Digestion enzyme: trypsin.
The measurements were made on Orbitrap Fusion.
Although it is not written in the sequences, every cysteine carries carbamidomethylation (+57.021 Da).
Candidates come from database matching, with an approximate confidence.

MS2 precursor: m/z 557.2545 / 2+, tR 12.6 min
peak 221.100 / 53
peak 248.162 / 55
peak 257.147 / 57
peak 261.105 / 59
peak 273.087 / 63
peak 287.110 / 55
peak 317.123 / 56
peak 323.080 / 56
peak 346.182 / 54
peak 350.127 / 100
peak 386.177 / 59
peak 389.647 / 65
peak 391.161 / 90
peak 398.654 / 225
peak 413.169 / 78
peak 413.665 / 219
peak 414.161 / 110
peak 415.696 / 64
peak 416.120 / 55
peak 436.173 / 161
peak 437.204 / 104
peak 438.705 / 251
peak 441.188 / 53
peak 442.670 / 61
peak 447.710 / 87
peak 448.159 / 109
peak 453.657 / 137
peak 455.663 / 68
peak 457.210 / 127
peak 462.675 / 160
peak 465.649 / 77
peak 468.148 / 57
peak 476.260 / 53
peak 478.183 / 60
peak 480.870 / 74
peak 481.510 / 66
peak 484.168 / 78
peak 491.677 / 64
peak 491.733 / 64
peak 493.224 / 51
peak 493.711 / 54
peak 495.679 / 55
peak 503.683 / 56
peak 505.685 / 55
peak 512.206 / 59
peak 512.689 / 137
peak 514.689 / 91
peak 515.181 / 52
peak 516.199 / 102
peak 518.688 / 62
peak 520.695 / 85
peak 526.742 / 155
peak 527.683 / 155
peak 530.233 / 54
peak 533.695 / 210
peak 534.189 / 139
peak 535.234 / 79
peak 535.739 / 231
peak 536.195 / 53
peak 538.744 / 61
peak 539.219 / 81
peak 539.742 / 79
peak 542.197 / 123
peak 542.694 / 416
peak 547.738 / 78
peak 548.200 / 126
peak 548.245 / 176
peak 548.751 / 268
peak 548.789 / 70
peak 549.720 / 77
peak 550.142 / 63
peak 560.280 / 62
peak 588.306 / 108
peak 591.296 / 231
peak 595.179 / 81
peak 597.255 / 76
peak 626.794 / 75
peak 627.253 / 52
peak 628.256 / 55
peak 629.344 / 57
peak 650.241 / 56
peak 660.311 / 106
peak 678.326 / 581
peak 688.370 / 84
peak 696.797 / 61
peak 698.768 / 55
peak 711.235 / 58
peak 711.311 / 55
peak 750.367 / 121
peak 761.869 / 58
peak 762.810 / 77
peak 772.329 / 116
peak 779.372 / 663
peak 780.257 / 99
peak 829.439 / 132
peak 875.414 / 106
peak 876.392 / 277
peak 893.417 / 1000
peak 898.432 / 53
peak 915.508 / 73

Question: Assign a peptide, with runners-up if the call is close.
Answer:
  GYNTSDEVTK (99%)

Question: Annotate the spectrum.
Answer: 248.162 -> y2, 317.123 -> b3-H2O, 548.245 -> prec-H2O^2, 591.296 -> y5, 660.311 -> y6-H2O, 678.326 -> y6, 779.372 -> y7, 875.414 -> y8-H2O, 876.392 -> y8-NH3, 893.417 -> y8

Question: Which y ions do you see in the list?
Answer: y2, y5, y6, y7 and y8.

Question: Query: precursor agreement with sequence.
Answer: The calculated m/z equals 557.2566; accordingly, the error equals -3.7 ppm.

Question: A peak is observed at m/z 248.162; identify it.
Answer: The annotation at m/z 248.162 is y2, which stands for the last 2 residues (TK), charge 1+.

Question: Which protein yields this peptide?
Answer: 3-hydroxybutyryl-CoA dehydrogenase (UN65_06455, A0AAI8CH27, Flavobacterium columnare), residues 155 to 164; the same sequence is also encoded elsewhere (other genes: 6).